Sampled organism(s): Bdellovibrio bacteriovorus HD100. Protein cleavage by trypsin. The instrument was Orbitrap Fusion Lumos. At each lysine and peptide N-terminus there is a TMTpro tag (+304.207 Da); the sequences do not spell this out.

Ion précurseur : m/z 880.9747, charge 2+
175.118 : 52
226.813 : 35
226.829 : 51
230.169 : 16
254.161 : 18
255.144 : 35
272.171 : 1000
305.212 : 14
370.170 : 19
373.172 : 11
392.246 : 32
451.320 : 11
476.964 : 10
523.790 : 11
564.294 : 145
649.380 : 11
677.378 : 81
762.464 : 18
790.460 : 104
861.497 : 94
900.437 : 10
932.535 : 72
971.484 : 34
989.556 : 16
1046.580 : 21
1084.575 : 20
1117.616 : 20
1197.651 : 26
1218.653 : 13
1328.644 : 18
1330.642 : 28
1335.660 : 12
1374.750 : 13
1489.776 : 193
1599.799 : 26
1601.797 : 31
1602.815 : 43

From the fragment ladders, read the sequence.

A neutral mass of 1759.935 Da follows from the precursor at m/z 880.9747 with charge 2+.

The y ions, taken from the C-terminus, build up from water plus a proton (19.018):
y1 175.118: +156.100 = R
y2 272.171: +97.053 = P
y 971.484: +699.313 = an unresolved gap
y 1084.575: +113.091 = L/I
y 1197.651: +113.076 = L/I
Gap between the last y ion and the whole peptide (MH+): 563.29 = possibly M + Q, after taking off the terminal +304.21 (order not shown)

Reading the b ions from the N-terminus, with a proton (1.007) as the start:
b1 392.246: +391.239 = S with the terminal +304.21
b3 564.294: +172.048 = possibly D + G (order not shown)
b4 677.378: +113.084 = L/I
b5 790.460: +113.082 = L/I
b6 861.497: +71.037 = A
b7 932.535: +71.038 = A
b8 989.556: +57.021 = G
b9 1046.580: +57.024 = G
b10 1117.616: +71.036 = A
b11 1218.653: +101.037 = T
b 1374.750: +156.097 = possibly R, or G + V (order not shown)
b 1489.776: +115.026 = D
From the end of the b ladder to the whole peptide (MH+, less water): 253.16 = possibly P + R (order not shown)

These steps get as far as S[172.048 Da]LLAAGGAT[156.097 Da]DPR, leaving the gaps open. Any L could be I.

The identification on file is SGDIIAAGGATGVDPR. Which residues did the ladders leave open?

Gap 172.048 -> GD (172.048)
Gap 156.097 -> GV (156.090)
The peptide's calculated mass is 1759.939 Da.

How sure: confident
Labelled peaks:
272.171	y2
1489.776	b14
564.294	b3
790.460	b5
861.497	b6
677.378	b4
932.535	b7
175.118	y1
255.144	y2-NH3
971.484	y11
392.246	b1
1197.651	y13
1046.580	b9
1117.616	b10
1084.575	y12
370.170	y3-NH3
254.161	y2-H2O
762.464	a5
989.556	b8
305.212	tag ion
1374.750	b13
1218.653	b11
649.380	a4
373.172	int. TGVD